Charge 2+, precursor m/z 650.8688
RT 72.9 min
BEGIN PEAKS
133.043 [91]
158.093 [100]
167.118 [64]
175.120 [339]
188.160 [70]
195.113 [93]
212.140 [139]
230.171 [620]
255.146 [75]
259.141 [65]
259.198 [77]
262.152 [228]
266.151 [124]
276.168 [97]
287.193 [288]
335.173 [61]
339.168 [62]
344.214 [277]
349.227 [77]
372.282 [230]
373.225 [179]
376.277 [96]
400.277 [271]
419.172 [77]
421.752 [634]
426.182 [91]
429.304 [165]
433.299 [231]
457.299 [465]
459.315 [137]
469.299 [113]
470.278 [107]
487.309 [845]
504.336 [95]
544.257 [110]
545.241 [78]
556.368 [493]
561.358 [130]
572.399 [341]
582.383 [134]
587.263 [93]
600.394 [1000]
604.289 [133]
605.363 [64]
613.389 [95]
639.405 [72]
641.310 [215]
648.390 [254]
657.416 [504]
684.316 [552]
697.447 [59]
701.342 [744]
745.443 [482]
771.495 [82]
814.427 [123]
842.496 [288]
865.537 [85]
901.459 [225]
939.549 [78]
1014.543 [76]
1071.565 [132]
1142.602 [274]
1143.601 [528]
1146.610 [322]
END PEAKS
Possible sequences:
#1 [TMT6plex]-GLSLPPAC[Carbamidomethyl]TR: secure
Elemental formula: C53[13C]4H98N15[15N]O16S
Calculated mass: 1299.7172 Da
Precursor error: +4.5 ppm
Matched intensity: 50%
Bonds covered: 8 of 9
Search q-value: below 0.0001
From protein: Creatine kinase U-type, mitochondrial (Ckmt1, P30275)
Residues: 173-182
Precursor neutral mass: 1299.723 Da
Explained peaks:
BEGIN PEAKS
133.043 [91] <immonium C(cam)>
158.093 [100] <y1-17>
167.118 [64] <int. PP-28>
175.120 [339] <y1>
188.160 [70] <unknown>
195.113 [93] <int. PP>
212.140 [139] <unknown>
230.171 [620] <intact tag>
255.146 [75] <unknown>
259.141 [65] <y2-17>
259.198 [77] <a1>
262.152 [228] <unknown>
266.151 [124] <int. PPA>
276.168 [97] <y2>
287.193 [288] <b1>
335.173 [61] <unknown>
339.168 [62] <unknown>
344.214 [277] <unknown>
349.227 [77] <unknown>
372.282 [230] <a2>
373.225 [179] <unknown>
376.277 [96] <unknown>
400.277 [271] <b2>
419.172 [77] <y3-17>
421.752 [634] <unknown>
426.182 [91] <int. PPAC[Carbamidomethyl]>
429.304 [165] <unknown>
433.299 [231] <unknown>
457.299 [465] <unknown>
459.315 [137] <a3>
469.299 [113] <b3-18>
470.278 [107] <unknown>
487.309 [845] <b3>
504.336 [95] <unknown>
544.257 [110] <unknown>
545.241 [78] <unknown>
556.368 [493] <unknown>
561.358 [130] <unknown>
572.399 [341] <a4>
582.383 [134] <b4-18>
587.263 [93] <y5-17>
600.394 [1000] <b4>
604.289 [133] <y5>
605.363 [64] <unknown>
613.389 [95] <unknown>
639.405 [72] <unknown>
641.310 [215] <unknown>
648.390 [254] <unknown>
657.416 [504] <unknown>
684.316 [552] <y6-17>
697.447 [59] <b5>
701.342 [744] <y6>
745.443 [482] <unknown>
771.495 [82] <unknown>
814.427 [123] <y7>
842.496 [288] <unknown>
865.537 [85] <b7>
901.459 [225] <y8>
939.549 [78] <unknown>
1014.543 [76] <y9>
1071.565 [132] <unknown>
1142.602 [274] <unknown>
1143.601 [528] <unknown>
1146.610 [322] <unknown>
END PEAKS

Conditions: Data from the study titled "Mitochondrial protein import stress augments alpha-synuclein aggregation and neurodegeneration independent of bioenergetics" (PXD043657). The sample analysed here came from Mus musculus. Enzyme used for proteolysis: trypsin. Note that the instrument was Orbitrap Fusion Lumos.